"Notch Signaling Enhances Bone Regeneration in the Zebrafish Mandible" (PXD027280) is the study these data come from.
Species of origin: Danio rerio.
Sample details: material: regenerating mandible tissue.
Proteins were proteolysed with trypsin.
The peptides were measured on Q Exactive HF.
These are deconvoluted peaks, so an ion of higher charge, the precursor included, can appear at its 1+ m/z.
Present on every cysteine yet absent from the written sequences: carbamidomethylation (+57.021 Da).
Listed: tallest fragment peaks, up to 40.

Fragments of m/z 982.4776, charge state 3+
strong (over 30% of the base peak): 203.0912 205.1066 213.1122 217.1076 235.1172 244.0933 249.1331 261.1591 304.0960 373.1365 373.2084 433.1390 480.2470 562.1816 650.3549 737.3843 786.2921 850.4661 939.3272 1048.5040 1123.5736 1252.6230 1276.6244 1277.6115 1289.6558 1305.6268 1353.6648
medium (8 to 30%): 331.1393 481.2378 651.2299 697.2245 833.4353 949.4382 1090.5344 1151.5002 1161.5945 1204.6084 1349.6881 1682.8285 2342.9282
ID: (ac)-M(ox)NEEYDVIVLGTGLTECILSGIM(ox)SVK
Conf.: 0.90
Modifications: acetylation on the N-terminus, oxidation on M1 and oxidation on M23; Elemental formula: C126H209N29O45S3; Monoisotopic mass: 2944.4120 Da; Intensity explained: 42%; Backbone bonds with an ion: 12 of 25; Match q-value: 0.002; Taxon: Danio rerio
What each peak is:
- 304.0960: b2
- 373.1365: int(NEE)
- 373.2084: int(TGLT)
- 433.1390: b3
- 480.2470: y4
- 562.1816: b4
- 650.3549: y6
- 737.3843: y7
- 833.4353: y8-NH3
- 850.4661: y8
- 939.3272: b7
- 1123.5736: y10
- 1151.5002: b9
- 1252.6230: y11
- 1353.6648: y12